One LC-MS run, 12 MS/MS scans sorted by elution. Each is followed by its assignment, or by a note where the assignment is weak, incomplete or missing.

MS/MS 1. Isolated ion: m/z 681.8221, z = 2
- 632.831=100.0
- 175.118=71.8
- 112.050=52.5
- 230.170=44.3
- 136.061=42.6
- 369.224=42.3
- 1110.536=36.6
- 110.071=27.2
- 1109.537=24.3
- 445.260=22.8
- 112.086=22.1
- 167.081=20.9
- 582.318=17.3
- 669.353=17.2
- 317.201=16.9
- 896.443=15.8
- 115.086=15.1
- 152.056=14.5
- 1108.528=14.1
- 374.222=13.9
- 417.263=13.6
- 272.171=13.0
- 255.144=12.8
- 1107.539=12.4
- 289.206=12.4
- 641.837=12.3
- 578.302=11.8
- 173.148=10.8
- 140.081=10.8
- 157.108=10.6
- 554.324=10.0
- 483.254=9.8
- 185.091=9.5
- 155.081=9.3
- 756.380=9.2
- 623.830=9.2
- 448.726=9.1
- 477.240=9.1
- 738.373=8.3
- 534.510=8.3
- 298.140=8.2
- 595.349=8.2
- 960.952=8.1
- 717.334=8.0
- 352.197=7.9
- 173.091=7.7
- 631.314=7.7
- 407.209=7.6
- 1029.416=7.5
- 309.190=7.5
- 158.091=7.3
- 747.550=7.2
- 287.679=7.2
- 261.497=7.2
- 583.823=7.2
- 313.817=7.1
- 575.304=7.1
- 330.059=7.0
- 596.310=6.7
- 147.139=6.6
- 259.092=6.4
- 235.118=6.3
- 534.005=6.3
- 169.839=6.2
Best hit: (+229.16)-SGAHSSAS(+79.97)PPR (confidence 70%); else (+229.16)-SGAHSS(+79.97)ASPPR (confidence 25%)
Too few site-determining ions to place the modification firmly.
Observed mass: 1361.630 Da
Peak assignments, taking the likeliest candidate:
175.12  y1
272.17  y2
369.22  y3
317.20  b1
374.22  b2
445.26  b3
582.32  b4
669.35  b5
756.38  b6
157.11  y1-18
158.09  y1-17
255.14  y2-17
352.20  y3-17
596.31  y6-98
1029.42  y10-17
738.37  b6-18
896.44  b8-98
448.73  b8-98^2
289.21  a1
417.26  a3
554.32  a4
632.83  prec-98^2
110.07  Imm-H
112.09  Imm-R-17
230.17  tag ion

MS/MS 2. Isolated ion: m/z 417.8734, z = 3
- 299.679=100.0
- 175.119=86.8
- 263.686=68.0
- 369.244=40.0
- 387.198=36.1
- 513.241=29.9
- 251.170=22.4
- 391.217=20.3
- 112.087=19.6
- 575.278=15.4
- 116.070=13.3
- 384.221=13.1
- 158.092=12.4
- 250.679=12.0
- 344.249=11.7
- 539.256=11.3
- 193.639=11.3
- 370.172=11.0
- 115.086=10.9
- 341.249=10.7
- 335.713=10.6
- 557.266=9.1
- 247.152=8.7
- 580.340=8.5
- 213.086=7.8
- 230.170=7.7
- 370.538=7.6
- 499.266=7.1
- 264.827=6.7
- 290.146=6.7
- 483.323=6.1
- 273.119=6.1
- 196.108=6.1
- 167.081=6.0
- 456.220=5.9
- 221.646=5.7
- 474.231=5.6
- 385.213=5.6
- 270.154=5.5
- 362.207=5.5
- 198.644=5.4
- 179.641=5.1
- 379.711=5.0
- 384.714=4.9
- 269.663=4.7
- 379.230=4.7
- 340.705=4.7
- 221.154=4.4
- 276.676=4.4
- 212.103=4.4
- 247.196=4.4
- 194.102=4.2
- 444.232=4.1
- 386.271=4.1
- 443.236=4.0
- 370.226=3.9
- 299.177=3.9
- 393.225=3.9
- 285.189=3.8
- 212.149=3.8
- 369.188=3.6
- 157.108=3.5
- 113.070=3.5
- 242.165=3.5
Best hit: (+229.16)-RPNT(+79.97)SPDR (confidence 55%); else (+229.16)-RPNTS(+79.97)PDR (confidence 45%)
Too few site-determining ions to place the modification firmly.
Observed mass: 1250.598 Da
Peak assignments, taking the likeliest candidate:
175.12  y1
290.15  y2
387.20  y3
194.10  y3^2
474.23  y4
386.27  b1
193.64  b1^2
483.32  b2
242.17  b2^2
157.11  y1-18
158.09  y1-17
273.12  y2-17
369.19  y3-18
370.17  y3-17
456.22  y4-18
557.27  y5-98
580.34  b3-17
340.71  b4-98^2
384.22  b5-98^2
385.21  prec-98^3
112.09  Imm-R-17
230.17  tag ion

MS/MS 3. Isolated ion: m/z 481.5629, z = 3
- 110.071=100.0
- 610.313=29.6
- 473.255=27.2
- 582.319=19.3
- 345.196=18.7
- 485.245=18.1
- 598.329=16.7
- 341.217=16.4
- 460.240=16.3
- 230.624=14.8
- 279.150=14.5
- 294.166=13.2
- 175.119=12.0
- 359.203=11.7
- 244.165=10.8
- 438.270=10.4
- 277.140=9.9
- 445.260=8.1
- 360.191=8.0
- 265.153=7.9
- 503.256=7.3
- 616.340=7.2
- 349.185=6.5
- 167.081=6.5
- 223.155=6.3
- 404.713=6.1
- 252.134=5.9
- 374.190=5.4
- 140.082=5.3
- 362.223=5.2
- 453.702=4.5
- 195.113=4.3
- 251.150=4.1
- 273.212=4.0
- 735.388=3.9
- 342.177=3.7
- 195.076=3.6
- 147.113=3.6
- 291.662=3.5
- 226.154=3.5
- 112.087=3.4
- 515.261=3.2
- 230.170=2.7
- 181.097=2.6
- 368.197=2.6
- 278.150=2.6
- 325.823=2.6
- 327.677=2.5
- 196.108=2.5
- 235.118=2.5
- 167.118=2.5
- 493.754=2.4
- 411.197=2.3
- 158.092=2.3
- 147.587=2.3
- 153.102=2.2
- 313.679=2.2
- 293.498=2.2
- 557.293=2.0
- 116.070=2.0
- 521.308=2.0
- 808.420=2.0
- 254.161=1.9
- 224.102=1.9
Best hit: (+229.16)-DQHHLGS(+79.97)PSR (confidence 99%)
Intensity explained: 55% | Bond coverage: 6 of 9 | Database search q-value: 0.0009 | Observed mass: 1441.667 Da
Peak assignments:
175.12  y1
359.20  y3
345.20  b1
473.26  b2
610.31  b3
374.19  b4^2
158.09  y1-17
342.18  y3-17
485.25  y5-98
598.33  y6-98
735.39  y7-98
368.20  y7-98^2
493.75  b7-98^2
445.26  a2
582.32  a3
223.16  internal HL-28
251.15  internal HL
110.07  Imm-H
112.09  Imm-R-17
230.17  tag ion

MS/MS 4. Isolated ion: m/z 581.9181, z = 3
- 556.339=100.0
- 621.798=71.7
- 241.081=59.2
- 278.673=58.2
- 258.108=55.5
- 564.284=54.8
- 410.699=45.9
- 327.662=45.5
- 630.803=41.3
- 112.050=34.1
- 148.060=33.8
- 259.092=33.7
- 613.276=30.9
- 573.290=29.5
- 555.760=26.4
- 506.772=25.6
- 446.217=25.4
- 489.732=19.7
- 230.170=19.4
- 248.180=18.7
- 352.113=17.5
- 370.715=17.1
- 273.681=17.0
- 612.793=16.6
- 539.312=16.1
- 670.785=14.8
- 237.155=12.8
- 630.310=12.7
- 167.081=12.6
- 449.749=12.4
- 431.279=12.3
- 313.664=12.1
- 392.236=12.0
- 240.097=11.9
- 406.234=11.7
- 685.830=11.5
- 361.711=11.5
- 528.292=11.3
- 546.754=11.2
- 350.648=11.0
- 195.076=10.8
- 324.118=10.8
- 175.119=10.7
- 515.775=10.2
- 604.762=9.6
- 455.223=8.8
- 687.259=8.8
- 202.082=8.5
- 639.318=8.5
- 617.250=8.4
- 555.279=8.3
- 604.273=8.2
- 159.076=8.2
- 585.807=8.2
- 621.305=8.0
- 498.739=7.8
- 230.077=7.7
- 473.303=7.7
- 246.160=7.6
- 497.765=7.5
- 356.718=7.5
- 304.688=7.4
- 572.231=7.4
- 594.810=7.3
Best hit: (+229.16)-SRT(+79.97)PSASNDDQQE (confidence 98%)
Intensity explained: 62% | Bond coverage: 8 of 12 | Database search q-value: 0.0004 | Observed mass: 1742.732 Da
Peak assignments:
148.06  y1
473.30  b2
237.16  b2^2
327.66  b3^2
455.22  b6^2
498.74  b7^2
555.76  b8^2
613.28  b9^2
670.79  b10^2
258.11  y2-18
259.09  y2-17
556.34  b3-98
278.67  b3-98^2
370.72  b5-98^2
410.70  b5-18^2
406.23  b6-98^2
446.22  b6-18^2
449.75  b7-98^2
489.73  b7-18^2
506.77  b8-98^2
546.75  b8-18^2
564.28  b9-98^2
604.27  b9-18^2
604.76  b9-17^2
621.80  b10-98^2
685.83  b11-98^2
159.08  internal SA
202.08  internal SN
230.08  internal ND
572.23  internal PSASND
230.17  tag ion

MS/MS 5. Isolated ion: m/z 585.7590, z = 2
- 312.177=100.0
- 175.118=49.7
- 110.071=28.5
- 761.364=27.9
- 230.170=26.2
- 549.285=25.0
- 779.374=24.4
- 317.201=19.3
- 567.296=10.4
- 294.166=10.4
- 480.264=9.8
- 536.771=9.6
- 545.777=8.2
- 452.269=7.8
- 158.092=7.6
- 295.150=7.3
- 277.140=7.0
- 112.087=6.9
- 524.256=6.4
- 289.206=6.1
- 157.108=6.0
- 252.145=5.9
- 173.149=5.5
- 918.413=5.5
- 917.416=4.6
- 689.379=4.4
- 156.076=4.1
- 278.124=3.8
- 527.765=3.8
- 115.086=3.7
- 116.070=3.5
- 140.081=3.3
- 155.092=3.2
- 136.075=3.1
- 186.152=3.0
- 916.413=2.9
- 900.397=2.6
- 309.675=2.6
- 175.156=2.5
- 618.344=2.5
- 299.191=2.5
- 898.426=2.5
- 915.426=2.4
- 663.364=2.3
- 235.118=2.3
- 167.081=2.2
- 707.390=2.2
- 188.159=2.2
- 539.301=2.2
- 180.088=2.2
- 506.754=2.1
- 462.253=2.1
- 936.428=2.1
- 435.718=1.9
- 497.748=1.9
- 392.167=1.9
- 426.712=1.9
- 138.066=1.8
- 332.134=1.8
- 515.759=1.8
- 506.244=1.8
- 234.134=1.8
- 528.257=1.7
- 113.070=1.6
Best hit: (+229.16)-SYS(+79.97)PDHR (confidence 99%)
Intensity explained: 69% | Bond coverage: 5 of 6 | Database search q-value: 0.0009 | Observed mass: 1169.503 Da
Peak assignments:
175.12  y1
312.18  y2
524.26  y4
317.20  b1
480.26  b2
157.11  y1-18
158.09  y1-17
294.17  y2-18
295.15  y2-17
506.24  y4-18
462.25  b2-18
549.29  b3-98
761.36  b5-98
898.43  b6-98
289.21  a1
452.27  a2
536.77  prec-98^2
110.07  Imm-H
112.09  Imm-R-17
136.08  Imm-Y
230.17  tag ion

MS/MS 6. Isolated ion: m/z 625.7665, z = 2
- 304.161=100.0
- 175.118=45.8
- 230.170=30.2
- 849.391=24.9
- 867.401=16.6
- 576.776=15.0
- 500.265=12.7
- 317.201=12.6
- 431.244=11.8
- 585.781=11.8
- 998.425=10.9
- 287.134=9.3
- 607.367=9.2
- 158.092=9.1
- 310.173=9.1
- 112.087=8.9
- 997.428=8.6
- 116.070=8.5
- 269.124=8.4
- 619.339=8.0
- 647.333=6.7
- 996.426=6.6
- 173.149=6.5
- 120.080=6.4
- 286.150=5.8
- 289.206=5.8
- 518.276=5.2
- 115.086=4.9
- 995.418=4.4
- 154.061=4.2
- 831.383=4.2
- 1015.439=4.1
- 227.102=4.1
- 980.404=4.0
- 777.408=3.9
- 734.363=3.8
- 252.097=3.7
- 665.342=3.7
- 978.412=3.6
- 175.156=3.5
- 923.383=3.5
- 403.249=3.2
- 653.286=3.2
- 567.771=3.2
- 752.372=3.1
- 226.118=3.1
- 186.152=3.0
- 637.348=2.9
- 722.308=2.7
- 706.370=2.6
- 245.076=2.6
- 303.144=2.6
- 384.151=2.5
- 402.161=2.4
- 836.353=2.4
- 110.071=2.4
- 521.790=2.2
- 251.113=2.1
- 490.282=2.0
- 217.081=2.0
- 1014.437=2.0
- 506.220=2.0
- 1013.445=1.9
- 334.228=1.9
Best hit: (+229.16)-SNS(+79.97)FSDER (confidence 90%); else (+229.16)-SNSFS(+79.97)DER (confidence 5%)
Too few site-determining ions to place the modification firmly.
Intensity explained: 62% | Bond coverage: 6 of 7 | Observed mass: 1249.518 Da
Peak assignments, taking the likeliest candidate:
175.12  y1
304.16  y2
506.22  y4
653.29  y5
317.20  b1
431.24  b2
158.09  y1-17
286.15  y2-18
287.13  y2-17
402.16  y3-17
722.31  y6-98
836.35  y7-98
500.27  b3-98
647.33  b4-98
734.36  b5-98
849.39  b6-98
289.21  a1
403.25  a2
576.78  prec-98^2
217.08  internal DE-28
245.08  internal DE
112.09  Imm-R-17
120.08  Imm-F
230.17  tag ion

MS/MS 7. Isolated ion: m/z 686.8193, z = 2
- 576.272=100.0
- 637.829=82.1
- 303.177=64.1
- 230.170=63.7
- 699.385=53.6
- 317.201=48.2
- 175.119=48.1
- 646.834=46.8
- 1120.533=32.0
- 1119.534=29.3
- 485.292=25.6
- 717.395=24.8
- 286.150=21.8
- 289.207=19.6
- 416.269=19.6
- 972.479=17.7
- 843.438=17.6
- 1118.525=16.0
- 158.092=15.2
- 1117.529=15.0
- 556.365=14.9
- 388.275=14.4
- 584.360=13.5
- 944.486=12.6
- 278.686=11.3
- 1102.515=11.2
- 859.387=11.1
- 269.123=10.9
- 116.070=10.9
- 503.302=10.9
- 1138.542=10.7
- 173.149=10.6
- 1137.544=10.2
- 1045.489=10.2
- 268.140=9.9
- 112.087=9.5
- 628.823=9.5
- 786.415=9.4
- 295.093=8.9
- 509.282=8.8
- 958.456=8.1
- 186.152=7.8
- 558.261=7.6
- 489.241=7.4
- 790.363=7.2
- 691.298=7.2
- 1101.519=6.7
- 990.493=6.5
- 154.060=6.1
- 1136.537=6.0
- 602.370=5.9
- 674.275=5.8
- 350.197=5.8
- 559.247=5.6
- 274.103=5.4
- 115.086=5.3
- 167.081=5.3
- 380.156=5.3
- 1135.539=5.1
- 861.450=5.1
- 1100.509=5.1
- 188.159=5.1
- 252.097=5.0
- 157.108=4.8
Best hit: (+229.16)-SVS(+79.97)VDSGEQR (confidence 99%)
Intensity explained: 63% | Bond coverage: 8 of 9 | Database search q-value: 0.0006 | Observed mass: 1371.624 Da
Peak assignments:
175.12  y1
303.18  y2
489.24  y4
576.27  y5
691.30  y6
790.36  y7
317.20  b1
416.27  b2
157.11  y1-18
158.09  y1-17
286.15  y2-17
558.26  y5-18
559.25  y5-17
674.28  y6-17
859.39  y8-98
958.46  y9-98
485.29  b3-98
584.36  b4-98
699.39  b5-98
786.42  b6-98
843.44  b7-98
972.48  b8-98
289.21  a1
388.28  a2
637.83  prec-98^2
274.10  internal SGE
112.09  Imm-R-17
230.17  tag ion

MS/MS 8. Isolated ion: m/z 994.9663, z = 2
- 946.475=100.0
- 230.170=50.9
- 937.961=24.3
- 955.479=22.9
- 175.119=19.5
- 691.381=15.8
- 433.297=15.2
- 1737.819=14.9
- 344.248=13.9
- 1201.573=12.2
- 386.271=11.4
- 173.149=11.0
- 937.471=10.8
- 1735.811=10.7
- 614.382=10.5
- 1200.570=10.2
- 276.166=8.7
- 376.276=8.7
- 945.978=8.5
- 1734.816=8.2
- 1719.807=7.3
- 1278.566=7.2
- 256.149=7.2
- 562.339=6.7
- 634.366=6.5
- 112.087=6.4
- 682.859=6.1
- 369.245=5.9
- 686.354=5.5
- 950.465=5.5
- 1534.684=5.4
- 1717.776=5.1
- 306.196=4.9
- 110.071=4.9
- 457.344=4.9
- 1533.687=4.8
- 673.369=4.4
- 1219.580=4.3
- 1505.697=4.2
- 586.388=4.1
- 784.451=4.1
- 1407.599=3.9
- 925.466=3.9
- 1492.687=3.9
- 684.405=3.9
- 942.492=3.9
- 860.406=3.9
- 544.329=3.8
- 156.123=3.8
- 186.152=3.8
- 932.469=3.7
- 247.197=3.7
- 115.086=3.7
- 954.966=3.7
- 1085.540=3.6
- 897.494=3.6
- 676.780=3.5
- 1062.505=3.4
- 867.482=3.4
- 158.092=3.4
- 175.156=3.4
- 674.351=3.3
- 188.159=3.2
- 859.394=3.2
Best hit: (+229.16)-RVES(+79.97)EESGDEEGK(+229.16) (confidence 95%)
Intensity explained: 32% | Bond coverage: 7 of 12 | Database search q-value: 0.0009 | Observed mass: 1987.918 Da
Peak assignments:
376.28  y1
433.30  y2
562.34  y3
691.38  y4
950.47  y7
386.27  b1
614.38  b3
544.33  y3-18
673.37  y4-18
674.35  y4-17
1085.54  b8-98
1200.57  b9-98
457.34  a2
586.39  a3
945.98  prec-98^2
112.09  Imm-R-17
230.17  tag ion
1201.57  b9-98 isotope

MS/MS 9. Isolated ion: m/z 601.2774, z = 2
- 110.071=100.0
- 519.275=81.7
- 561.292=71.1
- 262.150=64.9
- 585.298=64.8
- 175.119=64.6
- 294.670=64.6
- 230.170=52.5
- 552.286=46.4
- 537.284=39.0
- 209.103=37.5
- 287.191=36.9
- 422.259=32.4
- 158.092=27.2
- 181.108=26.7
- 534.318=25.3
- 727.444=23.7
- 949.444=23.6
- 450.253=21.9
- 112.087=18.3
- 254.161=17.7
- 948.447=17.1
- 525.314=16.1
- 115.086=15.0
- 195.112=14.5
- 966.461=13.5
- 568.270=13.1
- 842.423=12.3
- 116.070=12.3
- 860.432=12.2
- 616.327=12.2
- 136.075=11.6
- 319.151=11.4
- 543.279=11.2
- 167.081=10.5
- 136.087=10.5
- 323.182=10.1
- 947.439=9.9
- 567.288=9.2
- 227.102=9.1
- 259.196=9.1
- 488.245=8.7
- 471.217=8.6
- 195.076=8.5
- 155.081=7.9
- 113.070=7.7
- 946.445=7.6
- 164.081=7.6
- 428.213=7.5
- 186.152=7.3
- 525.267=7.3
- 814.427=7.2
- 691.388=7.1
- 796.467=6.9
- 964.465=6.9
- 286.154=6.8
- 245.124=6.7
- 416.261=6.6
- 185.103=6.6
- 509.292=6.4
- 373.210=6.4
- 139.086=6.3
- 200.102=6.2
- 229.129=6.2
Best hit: (+229.16)-GYS(+79.97)PPESR (confidence 99%)
Intensity explained: 45% | Bond coverage: 6 of 7 | Observed mass: 1200.540 Da
Peak assignments:
175.12  y1
262.15  y2
488.25  y4
585.30  y5
287.19  b1
450.25  b2
158.09  y1-17
245.12  y2-17
471.22  y4-17
567.29  y5-18
568.27  y5-17
519.28  b3-98
616.33  b4-98
842.42  b6-98
259.20  a1
422.26  a2
552.29  prec-98^2
112.09  Imm-R-17
136.08  Imm-Y
230.17  tag ion

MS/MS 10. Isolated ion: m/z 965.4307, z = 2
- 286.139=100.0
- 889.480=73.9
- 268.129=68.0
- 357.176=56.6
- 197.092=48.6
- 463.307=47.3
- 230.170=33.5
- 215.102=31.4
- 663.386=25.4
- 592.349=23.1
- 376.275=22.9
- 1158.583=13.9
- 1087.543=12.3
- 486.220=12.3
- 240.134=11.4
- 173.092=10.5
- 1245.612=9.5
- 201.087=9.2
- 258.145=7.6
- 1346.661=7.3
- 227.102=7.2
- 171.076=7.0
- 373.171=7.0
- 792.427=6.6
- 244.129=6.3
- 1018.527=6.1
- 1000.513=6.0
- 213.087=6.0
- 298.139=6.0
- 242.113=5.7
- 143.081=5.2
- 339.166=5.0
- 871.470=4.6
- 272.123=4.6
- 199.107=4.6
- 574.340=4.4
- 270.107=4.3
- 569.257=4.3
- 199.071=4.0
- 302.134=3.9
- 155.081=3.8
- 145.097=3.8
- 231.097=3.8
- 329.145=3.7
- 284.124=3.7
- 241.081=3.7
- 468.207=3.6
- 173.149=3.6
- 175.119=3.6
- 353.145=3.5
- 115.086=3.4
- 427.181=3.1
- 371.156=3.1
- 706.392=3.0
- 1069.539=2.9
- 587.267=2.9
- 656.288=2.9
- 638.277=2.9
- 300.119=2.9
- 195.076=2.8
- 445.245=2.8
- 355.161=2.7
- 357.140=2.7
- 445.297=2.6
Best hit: (+42.01)-ATAAETSAS(+79.97)EPEAESK(+229.16) (confidence 98%)
Intensity explained: 91% | Bond coverage: 12 of 15 | Observed mass: 1928.847 Da
Peak assignments:
376.28  y1
463.31  y2
592.35  y3
663.39  y4
792.43  y5
889.48  y6
1018.53  y7
215.10  b2
286.14  b3
357.18  b4
486.22  b5
587.27  b6
445.30  y2-18
574.34  y3-18
871.47  y6-18
1000.51  y7-18
1087.54  y8-98
1158.58  y9-98
1245.61  y10-98
1346.66  y11-98
197.09  b2-18
268.13  b3-18
339.17  b4-18
468.21  b5-18
569.26  b6-18
656.29  b7-18
258.15  a3
115.09  internal AA-28
143.08  internal AA
145.10  internal TA-28
155.08  internal TA-18
173.09  internal TA
199.11  internal EP-28
201.09  internal AE
213.09  internal ET-18
227.10  internal EP
231.10  internal ET
244.13  internal TAA
272.12  internal AAE
284.12  internal AET-18
298.14  internal PEA
302.13  internal AET
373.17  internal TAAE
427.18  internal EPEA
230.17  tag ion

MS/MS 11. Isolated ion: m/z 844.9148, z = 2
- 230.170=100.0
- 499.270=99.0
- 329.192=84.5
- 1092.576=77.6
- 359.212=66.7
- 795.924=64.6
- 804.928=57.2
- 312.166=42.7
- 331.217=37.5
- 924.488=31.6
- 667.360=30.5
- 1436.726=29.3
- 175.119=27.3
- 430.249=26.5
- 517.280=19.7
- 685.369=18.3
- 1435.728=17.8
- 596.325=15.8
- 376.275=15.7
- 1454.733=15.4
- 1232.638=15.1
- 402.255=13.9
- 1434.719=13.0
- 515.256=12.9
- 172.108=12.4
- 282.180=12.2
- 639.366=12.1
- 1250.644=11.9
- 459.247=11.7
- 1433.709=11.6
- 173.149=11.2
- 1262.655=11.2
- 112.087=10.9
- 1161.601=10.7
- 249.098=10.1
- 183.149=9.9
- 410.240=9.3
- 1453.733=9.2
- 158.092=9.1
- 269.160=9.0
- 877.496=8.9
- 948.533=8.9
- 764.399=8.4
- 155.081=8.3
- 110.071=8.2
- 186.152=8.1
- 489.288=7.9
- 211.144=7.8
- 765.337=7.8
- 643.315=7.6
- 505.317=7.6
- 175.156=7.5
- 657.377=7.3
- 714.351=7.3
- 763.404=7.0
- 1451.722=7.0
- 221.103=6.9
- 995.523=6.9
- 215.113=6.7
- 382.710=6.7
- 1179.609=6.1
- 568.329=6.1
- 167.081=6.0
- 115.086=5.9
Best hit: (+229.16)-EAS(+79.97)PAPLAQGEPGR (confidence 99%)
Intensity explained: 69% | Bond coverage: 10 of 13 | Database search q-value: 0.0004 | Observed mass: 1687.815 Da
Peak assignments:
175.12  y1
329.19  y3
515.26  y5
643.32  y6
714.35  y7
924.49  y9
995.52  y10
1092.58  y11
359.21  b1
430.25  b2
765.34  b5
158.09  y1-17
215.11  y2-17
312.17  y3-17
1161.60  y12-98
1232.64  y13-98
499.27  b3-98
596.33  b4-98
667.36  b5-98
877.50  b7-98
948.53  b8-98
1262.66  b11-98
331.22  a1
402.26  a2
795.92  prec-98^2
155.08  internal PG
183.15  internal PL-28
211.14  internal PL
282.18  internal APL
410.24  internal PLAQ
112.09  Imm-R-17
230.17  tag ion

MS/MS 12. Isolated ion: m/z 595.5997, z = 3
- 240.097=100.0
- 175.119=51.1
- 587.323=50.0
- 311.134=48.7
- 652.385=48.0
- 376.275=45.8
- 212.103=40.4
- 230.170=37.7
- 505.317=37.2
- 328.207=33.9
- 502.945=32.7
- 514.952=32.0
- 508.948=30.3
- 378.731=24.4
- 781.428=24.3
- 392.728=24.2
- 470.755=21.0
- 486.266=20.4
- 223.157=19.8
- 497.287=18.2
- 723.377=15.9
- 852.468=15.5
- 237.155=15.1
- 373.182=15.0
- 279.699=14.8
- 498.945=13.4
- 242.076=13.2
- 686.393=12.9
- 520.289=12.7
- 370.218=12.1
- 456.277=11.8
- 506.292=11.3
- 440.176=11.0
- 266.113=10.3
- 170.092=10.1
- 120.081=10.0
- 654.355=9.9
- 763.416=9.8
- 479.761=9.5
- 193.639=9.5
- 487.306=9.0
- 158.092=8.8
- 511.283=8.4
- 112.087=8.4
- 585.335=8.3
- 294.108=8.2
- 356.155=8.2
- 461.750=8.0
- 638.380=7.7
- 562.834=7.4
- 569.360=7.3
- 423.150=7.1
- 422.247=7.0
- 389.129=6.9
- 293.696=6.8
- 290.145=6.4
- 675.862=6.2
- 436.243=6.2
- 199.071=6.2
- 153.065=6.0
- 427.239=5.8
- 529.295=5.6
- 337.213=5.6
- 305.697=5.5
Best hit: (+229.16)-RSLS(+79.97)ESS(+79.97)VIM(+15.99)DR (confidence 75%); else (+229.16)-RSLS(+79.97)ES(+79.97)SVIM(+15.99)DR (confidence 15%); else (+229.16)-RSLSES(+79.97)S(+79.97)VIM(+15.99)DR (confidence 5%)
Too few site-determining ions to place the modification firmly.
Observed mass: 1783.777 Da
Peak assignments, taking the likeliest candidate:
175.12  y1
290.15  y2
193.64  b1^2
237.16  b2^2
293.70  b3^2
158.09  y1-17
373.18  y3-64
486.27  y4-64
585.34  y5-64
456.28  b2-17
569.36  b3-17
328.21  b4-98^2
392.73  b5-98^2
436.24  b6-98^2
112.09  Imm-R-17
230.17  tag ion

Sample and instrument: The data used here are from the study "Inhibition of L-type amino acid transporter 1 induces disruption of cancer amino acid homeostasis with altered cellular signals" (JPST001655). The sample derives from Homo sapiens. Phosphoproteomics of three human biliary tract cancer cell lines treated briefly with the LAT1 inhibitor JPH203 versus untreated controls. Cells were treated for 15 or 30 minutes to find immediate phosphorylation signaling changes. Digest: trypsin. The experiment used Q Exactive as its mass spectrometer.